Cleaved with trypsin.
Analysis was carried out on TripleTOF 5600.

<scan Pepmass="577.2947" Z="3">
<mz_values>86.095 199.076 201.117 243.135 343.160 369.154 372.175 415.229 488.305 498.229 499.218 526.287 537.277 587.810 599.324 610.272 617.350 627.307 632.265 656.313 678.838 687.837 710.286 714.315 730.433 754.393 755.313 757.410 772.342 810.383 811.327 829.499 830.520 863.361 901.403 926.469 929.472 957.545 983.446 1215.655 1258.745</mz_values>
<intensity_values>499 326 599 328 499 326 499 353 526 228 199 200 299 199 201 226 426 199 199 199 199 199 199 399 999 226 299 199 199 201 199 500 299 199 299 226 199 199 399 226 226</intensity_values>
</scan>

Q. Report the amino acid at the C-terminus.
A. Lysine [K].

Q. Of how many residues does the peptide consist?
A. A total of 15 residues.

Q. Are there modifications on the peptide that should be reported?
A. No.

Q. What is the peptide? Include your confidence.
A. DINATEEQVLEEIVK 0.99

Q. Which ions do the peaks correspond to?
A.
730.433 → y(6)
488.305 → y(4)
829.499 → y(7)
86.095 → imm. L/I
343.160 → b(3)
372.175 → internal-LEE
617.350 → y(5)
983.446 → b(9)-NH3
243.135 → internal-LE
755.313 → b(7)-H2O
1215.655 → y(10)
599.324 → y(10)-H2O^2
957.545 → y(8)

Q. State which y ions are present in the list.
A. y4, y5, y6, y7, y8 and y10.

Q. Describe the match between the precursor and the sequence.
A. Computed m/z 577.3000, giving -9.2 ppm error.

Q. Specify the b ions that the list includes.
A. b3.